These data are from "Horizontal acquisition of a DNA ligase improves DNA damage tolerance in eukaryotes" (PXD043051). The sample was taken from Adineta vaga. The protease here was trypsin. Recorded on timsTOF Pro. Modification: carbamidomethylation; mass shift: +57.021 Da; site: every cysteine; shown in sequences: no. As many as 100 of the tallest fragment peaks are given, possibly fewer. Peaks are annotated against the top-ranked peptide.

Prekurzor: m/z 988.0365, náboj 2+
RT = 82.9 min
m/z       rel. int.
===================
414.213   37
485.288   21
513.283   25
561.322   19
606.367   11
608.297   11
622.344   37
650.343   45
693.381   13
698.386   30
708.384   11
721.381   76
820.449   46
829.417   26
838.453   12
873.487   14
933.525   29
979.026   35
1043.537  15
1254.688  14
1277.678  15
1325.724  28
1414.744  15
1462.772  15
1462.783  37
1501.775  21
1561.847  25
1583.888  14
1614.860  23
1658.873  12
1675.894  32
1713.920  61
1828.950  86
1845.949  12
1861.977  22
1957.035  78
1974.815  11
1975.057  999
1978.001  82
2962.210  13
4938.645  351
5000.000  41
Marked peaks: 414.213 [b3], 485.288 [a4], 513.283 [b4], 561.322 [y5], 622.344 [a5], 650.343 [b5], 693.381 [a6], 698.386 [y6], 721.381 [b6], 820.449 [b7], 829.417 [y7], 838.453 [y15++], 933.525 [b8], 979.026 [precursor-H2O++], 1254.688 [y11], 1277.678 [b11], 1325.724 [y12], 1414.744 [b12], 1462.783 [y13], 1501.775 [b13], 1561.847 [y14], 1614.860 [b14], 1658.873 [y15-NH3], 1675.894 [y15], 1713.920 [b15], 1828.950 [b16], 1861.977 [y16], 1975.057 [precursor]
Proposed sequence: IWNVHAVLNVMHSLVDK
Posterior probability: 99%
Mods: none | Calculated monoisotopic mass: 1974.0509 Da | Cleavages seen: 15 of 16 | Measured neutral mass: 1974.058 Da | Order not shown by the fragments: N9-V10